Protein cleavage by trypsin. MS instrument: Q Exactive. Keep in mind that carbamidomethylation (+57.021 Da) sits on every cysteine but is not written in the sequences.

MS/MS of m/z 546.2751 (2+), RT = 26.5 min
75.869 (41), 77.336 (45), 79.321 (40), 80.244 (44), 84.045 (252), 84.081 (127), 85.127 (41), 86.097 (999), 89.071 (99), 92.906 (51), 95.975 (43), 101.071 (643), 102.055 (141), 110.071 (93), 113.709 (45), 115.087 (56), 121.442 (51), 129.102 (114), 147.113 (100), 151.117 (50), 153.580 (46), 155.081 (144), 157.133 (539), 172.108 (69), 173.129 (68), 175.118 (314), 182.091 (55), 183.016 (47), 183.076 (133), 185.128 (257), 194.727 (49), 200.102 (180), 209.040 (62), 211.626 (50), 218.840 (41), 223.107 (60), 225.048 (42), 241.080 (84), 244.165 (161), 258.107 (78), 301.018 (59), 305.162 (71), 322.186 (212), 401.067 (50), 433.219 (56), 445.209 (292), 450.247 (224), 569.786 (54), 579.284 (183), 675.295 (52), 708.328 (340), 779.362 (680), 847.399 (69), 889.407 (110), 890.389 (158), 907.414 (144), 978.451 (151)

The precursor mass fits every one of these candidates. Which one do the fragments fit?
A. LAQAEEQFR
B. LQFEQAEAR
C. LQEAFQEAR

A
In terms of matched b and y ions, the counts are 9 for A, 2 for B and 2 for C.

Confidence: 0.99
Explained peaks: 175.12 is y1; 322.19 is y2; 450.25 is y3; 579.28 is y4; 708.33 is y5; 779.36 is y6; 907.41 is y7; 978.45 is y8; 185.13 is b2; 305.16 is y2-NH3; 433.22 is y3-NH3; 889.41 is y7-H2O; 890.39 is y7-NH3; 445.21 is y7-H2O(2+); 157.13 is a2; 172.11 is internal AQ-CO; 200.10 is internal AQ; 258.11 is internal EQ; 84.05 is immonium E-H2O; 86.10 is immonium L/I; 101.07 is immonium Q; 102.06 is immonium E